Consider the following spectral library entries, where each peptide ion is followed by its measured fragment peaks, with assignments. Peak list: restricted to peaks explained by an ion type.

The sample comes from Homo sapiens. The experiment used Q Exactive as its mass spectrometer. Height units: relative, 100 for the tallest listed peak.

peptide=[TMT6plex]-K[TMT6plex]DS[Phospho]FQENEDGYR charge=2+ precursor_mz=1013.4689
102.055: 2 [Imm-E] | 112.087: 11 [Imm-R-NH3] | 120.081: 2 [Imm-F] | 136.076: 11 [Imm-Y] | 157.109: 6 [y1-H2O] |
158.093: 13 [y1-NH3] | 175.119: 47 [y1] | 230.170: 66 [cleaved tag] | 377.193: 3 [y3-H2O] | 378.177: 2 [y3-NH3] |
395.204: 100 [y3] | 510.232: 10 [y4] | 559.433: 5 [a1] | 587.429: 16 [b1] | 702.456: 32 [b2] |
753.317: 10 [y6] | 771.475: 5 [b3-H3PO4] | 918.543: 1 [b4-H3PO4] | 964.484: 7 [precursor-H3PO4^2+] | 1157.483: 2 [y9] |
1175.639: 2 [b6-H3PO4] | 1226.512: 15 [y10-H3PO4] | 1341.536: 1 [y11-H3PO4] | 1418.743: 1 [b8-H3PO4] | 1533.767: 8 [b9-H3PO4]
Assignment confidence: very high, 99%